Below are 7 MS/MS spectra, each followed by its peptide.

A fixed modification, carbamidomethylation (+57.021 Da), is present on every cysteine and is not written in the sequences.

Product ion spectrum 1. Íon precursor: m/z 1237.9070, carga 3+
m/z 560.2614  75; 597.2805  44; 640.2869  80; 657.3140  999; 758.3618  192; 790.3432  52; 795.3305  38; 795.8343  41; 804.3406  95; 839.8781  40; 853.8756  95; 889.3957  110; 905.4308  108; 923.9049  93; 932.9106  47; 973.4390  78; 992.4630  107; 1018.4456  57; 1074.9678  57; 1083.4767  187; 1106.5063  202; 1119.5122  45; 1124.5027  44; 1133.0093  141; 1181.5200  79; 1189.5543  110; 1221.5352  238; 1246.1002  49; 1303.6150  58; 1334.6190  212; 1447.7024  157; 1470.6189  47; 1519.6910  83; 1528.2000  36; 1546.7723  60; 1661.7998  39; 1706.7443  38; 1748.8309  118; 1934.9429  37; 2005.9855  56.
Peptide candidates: {"MSFSSNLNHYGMTHVASVSDVLLDNSFTPPCQR": "99%"}
Explained intensity: 94%
Cleavages seen: 18 of 32
Ion assignments:
m/z 560.2614: y4
m/z 657.3140: y5
m/z 758.3618: y6
m/z 905.4308: y7
m/z 992.4630: y8
m/z 1106.5063: y9
m/z 1221.5352: y10
m/z 1334.6190: y11
m/z 1447.7024: y12
m/z 1546.7723: y13
m/z 1661.7998: y14
m/z 1748.8309: y15
m/z 1934.9429: y17
m/z 2005.9855: y18
m/z 1018.4456: b9
m/z 1470.6189: b13
m/z 804.3406: b14++
m/z 1706.7443: b15
m/z 853.8756: b15++
m/z 889.3957: b16++
m/z 932.9106: b17++
m/z 1083.4767: b20++
m/z 1133.0093: b21++
m/z 1189.5543: b22++
m/z 1246.1002: b23++
m/z 1303.6150: b24++
m/z 1528.2000: b28++
m/z 640.2869: y5-NH3
m/z 795.3305: b14-H2O++
m/z 795.8343: b14-NH3++
m/z 923.9049: b17-H2O++
m/z 973.4390: b18-H2O++
m/z 1074.9678: b20-NH3++
m/z 1124.5027: b21-NH3++
m/z 1519.6910: b28-NH3++

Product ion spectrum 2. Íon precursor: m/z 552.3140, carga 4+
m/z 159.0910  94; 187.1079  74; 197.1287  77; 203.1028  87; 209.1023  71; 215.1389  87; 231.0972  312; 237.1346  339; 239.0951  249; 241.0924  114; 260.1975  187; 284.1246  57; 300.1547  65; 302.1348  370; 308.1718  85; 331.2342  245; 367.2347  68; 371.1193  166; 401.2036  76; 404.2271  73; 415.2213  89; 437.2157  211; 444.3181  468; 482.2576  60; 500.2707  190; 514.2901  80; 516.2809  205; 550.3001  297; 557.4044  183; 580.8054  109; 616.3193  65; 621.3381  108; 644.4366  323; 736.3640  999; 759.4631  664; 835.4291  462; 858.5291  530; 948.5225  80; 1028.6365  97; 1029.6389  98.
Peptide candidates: {"VHAELADVLTEAVVDSILAIK": "99%"}
Explained intensity: 86%
Cleavages seen: 16 of 20
Ion assignments:
m/z 260.1975: y2
m/z 331.2342: y3
m/z 444.3181: y4
m/z 557.4044: y5
m/z 644.4366: y6
m/z 759.4631: y7
m/z 858.5291: y8
m/z 1028.6365: y10
m/z 237.1346: b2
m/z 308.1718: b3
m/z 437.2157: b4
m/z 550.3001: b5
m/z 621.3381: b6
m/z 736.3640: b7
m/z 835.4291: b8
m/z 948.5225: b9
m/z 516.2809: b10-H2O++
m/z 580.8054: b11-H2O++
m/z 616.3193: b12-H2O++
m/z 197.1287: int(LT-H2O)
m/z 203.1028: int(TE-CO)
m/z 209.1023: int(HA)
m/z 215.1389: int(LT)
m/z 231.0972: int(TE)
m/z 284.1246: int(TEA-H2O)
m/z 300.1547: int(LAD)
m/z 302.1348: int(TEA)
m/z 401.2036: int(TEAV)
m/z 415.2213: int(LTEA)
m/z 1029.6389: y10 isotope

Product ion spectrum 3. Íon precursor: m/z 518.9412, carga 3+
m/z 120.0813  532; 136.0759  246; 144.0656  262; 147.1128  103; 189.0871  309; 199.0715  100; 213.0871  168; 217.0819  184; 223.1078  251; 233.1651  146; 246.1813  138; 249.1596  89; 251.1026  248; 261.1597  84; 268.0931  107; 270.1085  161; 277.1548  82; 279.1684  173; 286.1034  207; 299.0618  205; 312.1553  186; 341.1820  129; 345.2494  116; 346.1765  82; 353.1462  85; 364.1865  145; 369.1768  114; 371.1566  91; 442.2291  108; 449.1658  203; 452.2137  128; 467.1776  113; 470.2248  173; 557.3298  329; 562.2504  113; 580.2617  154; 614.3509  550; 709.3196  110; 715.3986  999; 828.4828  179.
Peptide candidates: {"DTSYLFITGPDVVK": "99%"}
Explained intensity: 85%
Cleavages seen: 10 of 13
Ion assignments:
m/z 147.1128: y1
m/z 246.1813: y2
m/z 345.2494: y3
m/z 557.3298: y5
m/z 279.1684: y5++
m/z 614.3509: y6
m/z 715.3986: y7
m/z 828.4828: y8
m/z 217.0819: b2
m/z 467.1776: b4
m/z 580.2617: b5
m/z 199.0715: b2-H2O
m/z 286.1034: b3-H2O
m/z 449.1658: b4-H2O
m/z 562.2504: b5-H2O
m/z 709.3196: b6-H2O
m/z 189.0871: a2
m/z 213.0871: int(PD)
m/z 223.1078: int(SY-CO)
m/z 233.1651: int(LF-CO)
m/z 249.1596: int(YL-CO)
m/z 251.1026: int(SY)
m/z 261.1597: int(LF)
m/z 270.1085: int(GPD)
m/z 277.1548: int(YL)
m/z 312.1553: int(PDV)
m/z 346.1765: int(SYL-H2O)
m/z 364.1865: int(SYL)
m/z 369.1768: int(GPDV)
m/z 371.1566: int(TGPD)
m/z 120.0813: imm F
m/z 136.0759: imm Y

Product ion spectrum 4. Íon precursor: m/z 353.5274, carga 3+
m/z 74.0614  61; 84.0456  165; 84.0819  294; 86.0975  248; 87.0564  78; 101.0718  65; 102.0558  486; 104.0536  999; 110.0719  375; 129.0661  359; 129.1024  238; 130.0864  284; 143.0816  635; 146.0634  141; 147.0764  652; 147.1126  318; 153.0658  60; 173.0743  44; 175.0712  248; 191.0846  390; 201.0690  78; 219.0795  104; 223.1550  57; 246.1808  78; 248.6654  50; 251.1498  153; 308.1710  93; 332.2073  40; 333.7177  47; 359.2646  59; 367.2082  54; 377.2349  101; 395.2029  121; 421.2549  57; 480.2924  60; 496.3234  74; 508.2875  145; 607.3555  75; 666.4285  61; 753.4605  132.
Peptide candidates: {"SSMSGLHLVK": "99%"}
Explained intensity: 69%
Cleavages seen: 7 of 9
Ion assignments:
m/z 147.1126: y1
m/z 74.0614: y1++
m/z 246.1808: y2
m/z 359.2646: y3
m/z 496.3234: y4
m/z 248.6654: y4++
m/z 666.4285: y6
m/z 333.7177: y6++
m/z 753.4605: y7
m/z 377.2349: y7++
m/z 175.0712: b2
m/z 129.1024: y1-H2O
m/z 130.0864: y1-NH3
m/z 147.0764: a2
m/z 191.0846: int(SM-CO)
m/z 201.0690: int(SM-H2O)
m/z 219.0795: int(SM)
m/z 223.1550: int(LH-CO)
m/z 251.1498: int(LH)
m/z 308.1710: int(GLH)
m/z 395.2029: int(SGLH)
m/z 421.2549: int(GLHL)
m/z 84.0819: imm K-NH3
m/z 86.0975: imm L/I
m/z 104.0536: imm M
m/z 110.0719: imm H

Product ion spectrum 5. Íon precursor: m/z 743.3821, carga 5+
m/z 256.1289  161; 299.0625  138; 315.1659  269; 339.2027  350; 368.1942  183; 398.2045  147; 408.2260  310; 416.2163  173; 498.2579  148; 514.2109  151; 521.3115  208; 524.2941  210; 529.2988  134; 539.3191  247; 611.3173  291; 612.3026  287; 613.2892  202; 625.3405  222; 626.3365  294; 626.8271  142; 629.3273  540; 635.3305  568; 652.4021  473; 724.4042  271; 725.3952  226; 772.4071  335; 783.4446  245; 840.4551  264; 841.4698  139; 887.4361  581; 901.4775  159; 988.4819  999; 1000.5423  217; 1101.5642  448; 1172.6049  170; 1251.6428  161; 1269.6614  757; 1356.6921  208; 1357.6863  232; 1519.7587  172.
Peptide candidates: {"NVTASGVIPQISLIMGPCAGGAVYSPALTDFTFMVK": "90%"}
Explained intensity: 80%
Cleavages seen: 12 of 35
Ion assignments:
m/z 524.2941: y4
m/z 625.3405: y5
m/z 772.4071: y6
m/z 887.4361: y7
m/z 988.4819: y8
m/z 1101.5642: y9
m/z 1172.6049: y10
m/z 1269.6614: y11
m/z 635.3305: y11++
m/z 1356.6921: y12
m/z 1519.7587: y13
m/z 315.1659: b3
m/z 629.3273: b7
m/z 1251.6428: y11-H2O
m/z 626.3365: y11-H2O++
m/z 626.8271: y11-NH3++
m/z 368.1942: b4-H2O
m/z 611.3173: b7-H2O
m/z 612.3026: b7-NH3
m/z 724.4042: b8-H2O
m/z 725.3952: b8-NH3
m/z 256.1289: int(SPA)
m/z 339.2027: int(IPQ)
m/z 498.2579: int(PALTD)
m/z 514.2109: int(PCAGGA)
m/z 539.3191: int(PQISL)
m/z 652.4021: int(PQISLI)
m/z 1357.6863: y12 isotope

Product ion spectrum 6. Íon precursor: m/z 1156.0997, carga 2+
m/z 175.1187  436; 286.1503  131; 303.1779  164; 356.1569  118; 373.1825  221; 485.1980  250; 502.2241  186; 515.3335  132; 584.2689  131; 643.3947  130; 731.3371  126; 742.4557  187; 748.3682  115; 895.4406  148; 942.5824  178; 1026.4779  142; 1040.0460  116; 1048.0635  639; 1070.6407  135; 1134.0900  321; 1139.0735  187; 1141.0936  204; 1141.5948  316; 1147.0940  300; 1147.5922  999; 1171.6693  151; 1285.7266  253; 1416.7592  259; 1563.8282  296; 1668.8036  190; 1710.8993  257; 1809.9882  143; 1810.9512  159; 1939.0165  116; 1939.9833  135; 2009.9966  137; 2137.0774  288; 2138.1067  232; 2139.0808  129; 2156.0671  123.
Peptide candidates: {"SEREVFFMNTQSIVQLVQR": "99%"}
Explained intensity: 77%
Cleavages seen: 15 of 18
Ion assignments:
m/z 175.1187: y1
m/z 303.1779: y2
m/z 515.3335: y4
m/z 643.3947: y5
m/z 742.4557: y6
m/z 942.5824: y8
m/z 1070.6407: y9
m/z 1171.6693: y10
m/z 1285.7266: y11
m/z 1416.7592: y12
m/z 1563.8282: y13
m/z 1710.8993: y14
m/z 1809.9882: y15
m/z 1939.0165: y16
m/z 1048.0635: y17++
m/z 373.1825: b3
m/z 502.2241: b4
m/z 748.3682: b6
m/z 895.4406: b7
m/z 1026.4779: b8
m/z 1668.8036: b14
m/z 2137.0774: b18
m/z 286.1503: y2-NH3
m/z 356.1569: b3-NH3
m/z 485.1980: b4-NH3
m/z 584.2689: b5-NH3
m/z 731.3371: b6-NH3
m/z 1147.0940: precursor-H2O++
m/z 1147.5922: precursor-NH3++

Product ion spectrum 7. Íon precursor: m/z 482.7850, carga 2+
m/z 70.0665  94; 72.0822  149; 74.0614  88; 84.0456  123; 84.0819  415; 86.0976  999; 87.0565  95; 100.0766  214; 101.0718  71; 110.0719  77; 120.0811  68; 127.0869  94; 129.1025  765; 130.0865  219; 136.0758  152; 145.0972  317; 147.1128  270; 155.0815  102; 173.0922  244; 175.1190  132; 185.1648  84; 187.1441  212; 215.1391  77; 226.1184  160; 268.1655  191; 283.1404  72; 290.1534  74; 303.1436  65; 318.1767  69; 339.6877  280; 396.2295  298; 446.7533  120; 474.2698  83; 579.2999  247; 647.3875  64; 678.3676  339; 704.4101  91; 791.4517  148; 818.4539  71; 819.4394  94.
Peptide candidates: {"YRITIGNK": "90%"}
Explained intensity: 46%
Cleavages seen: 3 of 7
Ion assignments:
m/z 147.1128: y1
m/z 318.1767: y3
m/z 647.3875: b5
m/z 704.4101: b6
m/z 818.4539: b7
m/z 129.1025: y1-H2O
m/z 130.0865: y1-NH3
m/z 303.1436: b2-NH3
m/z 474.2698: precursor-NH3++
m/z 74.0614: imm T
m/z 84.0819: imm K-NH3
m/z 86.0976: imm L/I
m/z 87.0565: imm N
m/z 136.0758: imm Y

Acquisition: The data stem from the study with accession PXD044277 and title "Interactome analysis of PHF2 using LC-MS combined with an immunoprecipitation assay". The sample derives from Homo sapiens. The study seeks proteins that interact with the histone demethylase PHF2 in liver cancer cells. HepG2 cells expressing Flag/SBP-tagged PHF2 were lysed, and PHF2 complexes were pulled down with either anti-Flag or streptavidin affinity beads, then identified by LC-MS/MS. The sample: strain: HepG2; material: cells; genotype: overexpression of Flag/SBP-tagged PHF2; extract: streptavidin affinity pull-down; treatment: bait: Flag/SBP-PHF2. Enzymatic digestion was performed using trypsin. Which instrument and fragmentation? Q Exactive and HCD.